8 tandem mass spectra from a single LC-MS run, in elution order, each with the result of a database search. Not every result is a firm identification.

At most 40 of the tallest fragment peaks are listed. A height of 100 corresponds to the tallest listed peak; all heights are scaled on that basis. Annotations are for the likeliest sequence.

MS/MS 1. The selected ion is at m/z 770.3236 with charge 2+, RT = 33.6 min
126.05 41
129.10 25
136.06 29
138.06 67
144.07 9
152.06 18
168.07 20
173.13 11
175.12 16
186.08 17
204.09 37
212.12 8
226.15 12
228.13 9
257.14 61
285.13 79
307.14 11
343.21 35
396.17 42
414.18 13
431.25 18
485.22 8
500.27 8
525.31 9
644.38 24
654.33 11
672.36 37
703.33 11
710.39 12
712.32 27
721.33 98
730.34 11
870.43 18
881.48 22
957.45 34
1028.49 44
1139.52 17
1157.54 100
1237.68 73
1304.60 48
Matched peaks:
- y1, 175.12
- y3, 343.21
- b2, 285.13
- b3, 414.18
- b4, 485.22
- y5-H3PO4, 525.31
- y7-H3PO4, 710.39
- y8-H3PO4, 870.43
- y9-H3PO4, 957.45
- y10-H3PO4, 1028.49
- y11-H3PO4, 1157.54
- y12-H3PO4, 1304.60
- b3-H2O, 396.17
- a2, 257.14
- precursor-H3PO4^2, 721.33
Candidates, best first:
* HFEASC(cam)GQLS(ph)PAR, 99%
Calculated monoisotopic mass: 1538.6337 Da
Intensity explained: 52%
Precursor neutral mass: 1538.633 Da

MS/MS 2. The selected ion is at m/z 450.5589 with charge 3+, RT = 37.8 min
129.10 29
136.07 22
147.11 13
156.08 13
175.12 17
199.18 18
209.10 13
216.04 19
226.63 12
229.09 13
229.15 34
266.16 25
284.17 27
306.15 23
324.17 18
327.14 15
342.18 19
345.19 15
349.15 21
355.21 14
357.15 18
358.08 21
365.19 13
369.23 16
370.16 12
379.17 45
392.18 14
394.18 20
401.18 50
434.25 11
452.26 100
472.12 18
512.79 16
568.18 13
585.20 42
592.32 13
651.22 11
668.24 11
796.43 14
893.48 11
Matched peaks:
- y1, 147.11
- y2, 284.17
- y3, 355.21
- y4, 452.26
- y4^2, 226.63
- b3, 342.18
- b4, 585.20
- y1-H2O, 129.10
- y2-H2O, 266.16
- y4-H2O, 434.25
- b3-H2O, 324.17
- b4-NH3, 568.18
- int(PAH), 306.15
- int(NNY(ph)), 472.12
- Y(ph) immonium, 216.04
Candidates, best first:
* INNY(ph)LTVPAHK, 95%
Calculated monoisotopic mass: 1348.6541 Da
Intensity explained: 45%
Precursor neutral mass: 1348.655 Da

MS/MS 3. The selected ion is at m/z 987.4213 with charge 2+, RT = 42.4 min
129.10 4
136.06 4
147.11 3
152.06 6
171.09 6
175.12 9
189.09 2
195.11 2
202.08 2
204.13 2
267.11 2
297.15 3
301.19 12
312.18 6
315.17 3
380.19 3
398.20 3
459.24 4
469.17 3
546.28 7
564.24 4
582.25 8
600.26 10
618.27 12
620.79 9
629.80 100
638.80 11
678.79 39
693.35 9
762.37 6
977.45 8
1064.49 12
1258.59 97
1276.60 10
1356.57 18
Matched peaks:
- y1, 175.12
- y2, 312.18
- y3, 459.24
- y4, 546.28
- y5, 693.35
- y11, 1356.57
- y11^2, 678.79
- b4, 315.17
- b7, 618.27
- y6-H3PO4, 762.37
- y8-H3PO4, 977.45
- y9-H3PO4, 1064.49
- y11-H3PO4, 1258.59
- y11-H3PO4^2, 629.80
- b4-H2O, 297.15
- b5-H2O, 398.20
- b7-H2O, 600.26
- int(ST), 189.09
- int(PP), 195.11
- int(GGS), 202.08
Candidates, best first:
* LGGSTSDPPSSQS(ph)FSFHR, 80%
* LGGSTSDPPSS(ph)QSFSFHR, 15%
Precursor neutral mass: 1972.828 Da

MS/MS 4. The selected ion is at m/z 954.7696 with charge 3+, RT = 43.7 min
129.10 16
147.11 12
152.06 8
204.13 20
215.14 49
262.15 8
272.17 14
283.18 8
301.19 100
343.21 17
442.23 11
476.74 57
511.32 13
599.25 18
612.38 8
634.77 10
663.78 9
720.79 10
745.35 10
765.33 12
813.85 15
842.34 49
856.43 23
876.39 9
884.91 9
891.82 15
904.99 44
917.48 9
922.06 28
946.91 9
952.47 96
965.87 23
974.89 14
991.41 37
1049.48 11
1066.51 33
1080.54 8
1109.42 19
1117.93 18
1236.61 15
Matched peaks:
- y2, 272.17
- y3, 343.21
- y6, 612.38
- y8, 952.47
- y8^2, 476.74
- y9, 1066.51
- y11, 1236.61
- y20^2, 1049.48
- b9, 765.33
- b14^2, 634.77
- b18^2, 813.85
- b21-H2O^2, 946.91
Candidates, best first:
* TGSGGPGNHPHGPDASAEGLNPY(ph)GLVAPR, 90%
Calculated monoisotopic mass: 2861.2882 Da
Intensity explained: 33%
Precursor neutral mass: 2861.287 Da

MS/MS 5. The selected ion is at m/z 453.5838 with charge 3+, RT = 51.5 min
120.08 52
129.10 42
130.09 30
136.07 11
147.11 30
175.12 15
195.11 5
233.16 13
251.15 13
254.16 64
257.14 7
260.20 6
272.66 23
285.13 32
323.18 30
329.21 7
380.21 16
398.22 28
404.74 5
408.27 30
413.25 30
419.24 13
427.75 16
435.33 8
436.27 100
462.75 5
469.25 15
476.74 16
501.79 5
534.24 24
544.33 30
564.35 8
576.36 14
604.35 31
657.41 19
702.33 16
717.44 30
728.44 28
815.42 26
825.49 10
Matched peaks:
- y1, 147.11
- y2, 260.20
- y4, 544.33
- y4^2, 272.66
- y5, 657.41
- y5^2, 329.21
- y6, 728.44
- y7, 825.49
- y7^2, 413.25
- b2, 254.16
- b4, 534.24
- b6, 702.33
- b7, 815.42
- b8^2, 476.74
- y1-H2O, 129.10
- y1-NH3, 130.09
- y7-NH3^2, 404.74
- b3-H3PO4, 323.18
- b4-H3PO4, 436.27
- b6-H3PO4, 604.35
- b7-H3PO4, 717.44
- b8-H3PO4^2, 427.75
- int(LH), 251.15
- int(HF-CO), 257.14
- int(HF), 285.13
- int(LHF), 398.22
- int(PALH), 419.24
- int(ALHF), 469.25
- F immonium, 120.08
Candidates, best first:
* RPS(ph)LPALHFIK, 99%
Calculated monoisotopic mass: 1357.7272 Da
Intensity explained: 85%
Precursor neutral mass: 1357.730 Da

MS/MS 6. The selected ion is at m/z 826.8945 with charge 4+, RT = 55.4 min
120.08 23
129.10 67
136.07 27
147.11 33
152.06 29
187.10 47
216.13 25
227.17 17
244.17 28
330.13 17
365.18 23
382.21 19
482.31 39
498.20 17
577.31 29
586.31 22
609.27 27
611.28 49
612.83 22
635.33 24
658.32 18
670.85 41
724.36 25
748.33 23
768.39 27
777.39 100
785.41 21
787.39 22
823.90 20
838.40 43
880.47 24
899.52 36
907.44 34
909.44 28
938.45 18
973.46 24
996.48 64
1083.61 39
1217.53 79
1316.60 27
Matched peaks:
- y1, 147.11
- y2, 244.17
- y4, 498.20
- y5, 611.28
- y6, 724.36
- y7, 838.40
- y8, 909.44
- y9, 996.48
- y17^2, 938.45
- b8, 787.39
- b10, 973.46
- b12, 1217.53
- b12^2, 609.27
- b13, 1316.60
- y1-H2O, 129.10
Candidates, best first:
* KVDAQSSAGEEDVLLSKS(ph)PSSLSANIISS(ph)PK, 40%
* KVDAQSSAGEEDVLLSKSPS(ph)SLSANIISS(ph)PK, 10%
* KVDAQSSAGEEDVLLSKS(ph)PSSLSANIIS(ph)SPK, 10%
* KVDAQSSAGEEDVLLSKSPSS(ph)LSANIISS(ph)PK, 10%
* something else, 30%
Precursor neutral mass: 3303.549 Da

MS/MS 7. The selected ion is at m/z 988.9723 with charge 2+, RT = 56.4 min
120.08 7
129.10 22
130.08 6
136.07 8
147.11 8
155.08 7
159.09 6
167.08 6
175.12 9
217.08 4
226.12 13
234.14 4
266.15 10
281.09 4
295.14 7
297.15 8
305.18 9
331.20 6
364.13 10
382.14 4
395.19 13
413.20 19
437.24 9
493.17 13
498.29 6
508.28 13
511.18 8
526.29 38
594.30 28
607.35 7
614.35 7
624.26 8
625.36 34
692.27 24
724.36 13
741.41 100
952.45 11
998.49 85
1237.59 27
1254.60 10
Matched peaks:
- y1, 147.11
- y2, 234.14
- y3, 305.18
- y7, 741.41
- y9, 998.49
- b2, 281.09
- b3, 382.14
- b4, 511.18
- b5, 624.26
- y1-H2O, 129.10
- y11-NH3, 1237.59
- b3-H2O, 364.13
- b4-H3PO4, 413.20
- b4-H2O, 493.17
- b5-H3PO4, 526.29
- b6-H3PO4, 625.36
- int(QP), 226.12
- int(PPIE), 437.24
- int(PPIEA), 508.28
Candidates, best first:
* S(ph)LTELVQQPC(cam)PPIEASK, 95%
Calculated monoisotopic mass: 1975.9326 Da
Intensity explained: 68%
Precursor neutral mass: 1975.930 Da

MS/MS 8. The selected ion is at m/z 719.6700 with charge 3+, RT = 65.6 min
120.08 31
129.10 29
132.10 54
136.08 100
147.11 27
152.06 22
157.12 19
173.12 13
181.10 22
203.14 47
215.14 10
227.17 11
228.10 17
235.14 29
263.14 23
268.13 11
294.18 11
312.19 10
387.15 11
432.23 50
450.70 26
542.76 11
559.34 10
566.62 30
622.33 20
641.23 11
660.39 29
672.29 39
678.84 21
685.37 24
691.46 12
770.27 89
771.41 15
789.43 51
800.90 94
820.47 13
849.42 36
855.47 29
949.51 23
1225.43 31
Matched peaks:
- y1, 132.10
- y2, 203.14
- b6, 641.23
- b7, 770.27
- b7-H3PO4, 672.29
- b12-H2O, 1225.43
- int(PTL-H2O), 294.18
- int(PTL), 312.19
- int(PSSD), 387.15
Candidates, best first:
* KGSS(ph)SNEPSSDSLSSPTLLAL, 20%
* KGS(ph)SSNEPSSDSLSSPTLLAL, 20%
* KGSSS(ph)NEPSSDSLSSPTLLAL, 20%
* something else, 40%
Precursor neutral mass: 2155.988 Da

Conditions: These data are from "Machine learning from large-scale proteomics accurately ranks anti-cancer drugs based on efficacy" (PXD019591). Species: Homo sapiens. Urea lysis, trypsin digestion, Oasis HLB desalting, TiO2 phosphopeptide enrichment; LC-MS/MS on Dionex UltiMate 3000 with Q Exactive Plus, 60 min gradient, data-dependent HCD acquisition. Conditions of this sample: material: cancer cell line. Digestion was done with trypsin. Run on Q Exactive Plus.